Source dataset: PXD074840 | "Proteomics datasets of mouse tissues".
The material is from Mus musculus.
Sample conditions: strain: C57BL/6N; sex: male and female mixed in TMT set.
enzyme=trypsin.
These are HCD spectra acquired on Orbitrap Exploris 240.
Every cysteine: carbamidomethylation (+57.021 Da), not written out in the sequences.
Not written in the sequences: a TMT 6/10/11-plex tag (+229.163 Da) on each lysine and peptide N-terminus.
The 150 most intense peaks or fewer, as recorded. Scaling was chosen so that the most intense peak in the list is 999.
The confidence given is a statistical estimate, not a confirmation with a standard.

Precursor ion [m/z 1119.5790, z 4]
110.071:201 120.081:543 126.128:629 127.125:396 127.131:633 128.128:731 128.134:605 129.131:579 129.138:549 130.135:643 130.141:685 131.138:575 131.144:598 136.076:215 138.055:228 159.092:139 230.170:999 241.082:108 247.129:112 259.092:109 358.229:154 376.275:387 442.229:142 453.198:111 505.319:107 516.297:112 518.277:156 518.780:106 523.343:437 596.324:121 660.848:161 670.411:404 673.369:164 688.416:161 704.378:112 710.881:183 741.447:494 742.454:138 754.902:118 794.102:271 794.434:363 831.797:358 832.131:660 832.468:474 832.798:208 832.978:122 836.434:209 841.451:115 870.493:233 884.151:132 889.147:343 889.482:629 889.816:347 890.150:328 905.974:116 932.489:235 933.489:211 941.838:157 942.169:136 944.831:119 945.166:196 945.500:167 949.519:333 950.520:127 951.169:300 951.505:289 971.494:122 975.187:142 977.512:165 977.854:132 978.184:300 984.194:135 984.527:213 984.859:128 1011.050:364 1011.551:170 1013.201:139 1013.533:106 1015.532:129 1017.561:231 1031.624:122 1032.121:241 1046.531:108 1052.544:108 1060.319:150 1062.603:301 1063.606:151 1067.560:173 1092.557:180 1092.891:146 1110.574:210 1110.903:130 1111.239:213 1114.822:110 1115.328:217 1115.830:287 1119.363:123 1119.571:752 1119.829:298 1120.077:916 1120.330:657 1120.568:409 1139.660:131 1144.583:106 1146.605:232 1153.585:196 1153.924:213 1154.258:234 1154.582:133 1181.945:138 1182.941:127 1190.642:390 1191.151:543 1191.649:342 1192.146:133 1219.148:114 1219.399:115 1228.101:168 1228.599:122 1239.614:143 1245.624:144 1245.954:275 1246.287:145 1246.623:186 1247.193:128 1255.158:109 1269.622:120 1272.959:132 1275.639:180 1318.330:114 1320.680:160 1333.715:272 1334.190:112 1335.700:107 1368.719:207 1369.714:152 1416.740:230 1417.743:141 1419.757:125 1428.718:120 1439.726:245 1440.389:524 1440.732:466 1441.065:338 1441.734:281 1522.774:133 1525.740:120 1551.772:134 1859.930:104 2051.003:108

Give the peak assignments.
mz,ion
120.08,Imm-F
126.13,reporter
127.13,reporter
127.13,reporter
128.13,reporter
128.13,reporter
129.13,reporter
129.14,reporter
130.14,reporter
130.14,reporter
131.14,reporter
131.14,reporter
136.08,Imm-Y
230.17,intact tag
358.23,b1
376.28,y1
516.30,b3
523.34,y2
670.41,y3
704.38,b5
741.45,y4
742.45,y4 iso1
831.80,b16 3+
832.13,b16 3+ iso1
832.47,b16 3+ iso2
832.80,b16 3+ iso3
870.49,y5
889.15,b18 3+
889.48,b18 3+ iso1
889.82,b18 3+ iso2
890.15,b18 3+ iso3
932.49,b7
933.49,b7 iso1
951.17,b20 3+
951.51,b20 3+ iso1
984.19,b21 3+
984.53,b21 3+ iso1
984.86,b21 3+ iso2
1011.05,b14 2+
1011.55,b14 2+ iso1
1013.20,b22 3+
1013.53,b22 3+ iso1
1017.56,y6
1046.53,b8
1067.56,b23 3+
1110.57,b24 3+
1110.90,b24 3+ iso1
1111.24,b24 3+ iso2
1115.33,parent-NH3 4+
1146.61,y7
1153.59,b25 3+
1153.92,b25 3+ iso1
1154.26,b25 3+ iso2
1181.95,y24 3+
1228.10,y17 2+
1228.60,y17 2+ iso1
1245.62,b27 3+
1245.95,b27 3+ iso1
1246.29,b27 3+ iso2
1246.62,b27 3+ iso3
1247.19,b16 2+
1275.64,y8
1318.33,b29 3+
1320.68,y28 3+
1525.74,y10
2051.00,y30-NH3 2+

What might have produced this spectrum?
QASSTLDNLFKELDKN(deam)GDGEVSYEEFEAFFK
Posterior probability: 0.95
Competing matches: none

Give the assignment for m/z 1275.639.
m/z 1275.639 is y8: the last 8 residues (EEFEAFFK), charge 1+.